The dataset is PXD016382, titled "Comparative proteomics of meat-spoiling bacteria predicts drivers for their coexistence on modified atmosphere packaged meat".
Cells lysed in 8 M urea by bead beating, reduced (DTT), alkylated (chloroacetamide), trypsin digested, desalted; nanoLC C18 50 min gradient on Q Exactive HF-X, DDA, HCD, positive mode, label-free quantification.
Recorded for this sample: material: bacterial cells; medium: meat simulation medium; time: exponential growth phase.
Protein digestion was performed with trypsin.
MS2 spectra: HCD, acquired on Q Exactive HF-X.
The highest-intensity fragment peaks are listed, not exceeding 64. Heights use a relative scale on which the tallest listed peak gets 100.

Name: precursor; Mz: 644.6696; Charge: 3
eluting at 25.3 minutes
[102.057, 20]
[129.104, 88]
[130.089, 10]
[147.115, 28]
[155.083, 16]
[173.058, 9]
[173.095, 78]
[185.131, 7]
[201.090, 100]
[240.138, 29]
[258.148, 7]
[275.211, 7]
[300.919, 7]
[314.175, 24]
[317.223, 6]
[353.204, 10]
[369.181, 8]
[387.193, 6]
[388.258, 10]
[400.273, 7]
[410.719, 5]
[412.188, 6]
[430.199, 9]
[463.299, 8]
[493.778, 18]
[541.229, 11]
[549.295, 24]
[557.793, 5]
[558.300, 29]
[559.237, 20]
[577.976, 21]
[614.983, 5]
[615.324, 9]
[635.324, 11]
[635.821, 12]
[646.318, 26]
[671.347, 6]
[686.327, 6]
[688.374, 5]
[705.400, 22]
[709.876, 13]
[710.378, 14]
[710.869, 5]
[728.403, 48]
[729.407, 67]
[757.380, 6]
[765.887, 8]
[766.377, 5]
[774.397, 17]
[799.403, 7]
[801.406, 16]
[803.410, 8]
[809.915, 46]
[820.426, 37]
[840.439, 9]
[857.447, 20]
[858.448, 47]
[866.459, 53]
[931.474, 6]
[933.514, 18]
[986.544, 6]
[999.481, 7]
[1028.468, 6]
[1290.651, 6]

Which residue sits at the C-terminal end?
Lysine [K].

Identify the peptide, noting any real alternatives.
AELAEKDNQLDNQSTKK [very strong, 99%]

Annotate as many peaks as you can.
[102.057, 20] E immonium
[129.104, 88] y1-H2O
[130.089, 10] y1-NH3
[147.115, 28] y1
[155.083, 16] n/a
[173.058, 9] n/a
[173.095, 78] a2
[185.131, 7] internal LA
[201.090, 100] b2
[240.138, 29] internal EK-H2O
[258.148, 7] internal EK
[275.211, 7] y2
[300.919, 7] n/a
[314.175, 24] b3
[317.223, 6] n/a
[353.204, 10] y6^2
[369.181, 8] n/a
[387.193, 6] n/a
[388.258, 10] n/a
[400.273, 7] n/a
[410.719, 5] y7^2
[412.188, 6] n/a
[430.199, 9] n/a
[463.299, 8] y4
[493.778, 18] n/a
[541.229, 11] n/a
[549.295, 24] n/a
[557.793, 5] n/a
[558.300, 29] n/a
[559.237, 20] n/a
[577.976, 21] y15^3
[614.983, 5] n/a
[615.324, 9] n/a
[635.324, 11] n/a
[635.821, 12] n/a
[646.318, 26] n/a
[671.347, 6] n/a
[686.327, 6] n/a
[688.374, 5] y6-NH3
[705.400, 22] y6
[709.876, 13] y12^2
[710.378, 14] y12^2 13C
[710.869, 5] n/a
[728.403, 48] n/a
[729.407, 67] n/a
[757.380, 6] b7
[765.887, 8] y13-NH3^2
[766.377, 5] n/a
[774.397, 17] y13^2
[799.403, 7] n/a
[801.406, 16] y14-NH3^2
[803.410, 8] n/a
[809.915, 46] y14^2
[820.426, 37] y7
[840.439, 9] n/a
[857.447, 20] y15-H2O^2
[858.448, 47] n/a
[866.459, 53] y15^2
[931.474, 6] n/a
[933.514, 18] y8
[986.544, 6] n/a
[999.481, 7] b9
[1028.468, 6] n/a
[1290.651, 6] y11
Likely also present: GDEKEPNEAGLK/2 at m/z 643.82, with 173.058 (b2) | 317.223 (y3) | 388.258 (y4) | 430.199 (b4) | 728.403 (y7)